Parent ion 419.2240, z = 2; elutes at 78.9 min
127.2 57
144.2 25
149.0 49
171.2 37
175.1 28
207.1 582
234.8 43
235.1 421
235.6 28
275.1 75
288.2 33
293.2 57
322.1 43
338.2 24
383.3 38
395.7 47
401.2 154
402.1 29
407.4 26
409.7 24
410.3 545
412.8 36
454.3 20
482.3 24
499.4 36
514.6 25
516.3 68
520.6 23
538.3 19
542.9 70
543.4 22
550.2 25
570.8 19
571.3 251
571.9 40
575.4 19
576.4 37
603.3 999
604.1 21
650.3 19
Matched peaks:
- y5, 603.3
- a2, 207.1
- precursor-H2O²⁺, 410.3
- b2, 235.1
- y3, 401.2
- y4, 516.3
- b3, 322.1
- y3-H2O, 383.3
- y2, 288.2
- y3 M+1, 402.1
- y1, 175.1
- b5, 550.2
Top hit: SFSDLLR
Confidence: 98%
Mods: none
Theoretical neutral mass: 836.4392 Da
Mass error: -6.9 ppm
Share of listed intensity explained: 72%
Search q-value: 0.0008
Protein match: Phosphatidylinositol 3-kinase (AB1Y20_003170, A0AB34JDJ2)
Protein's organism: Prymnesium parvum
Precursor neutral mass: 836.433 Da

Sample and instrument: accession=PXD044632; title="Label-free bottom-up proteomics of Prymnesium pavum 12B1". The analysed material came from Prymnesium parvum. Conditions of this sample: strain: 12B1; material: lyophilized cell pellet; extract: tryptic peptides (urea/SDS lysate). Enzyme: trypsin. Precursors were fragmented using CID; instrument: Orbitrap Fusion. Expect fragment mass errors of up to 0.5 m/z.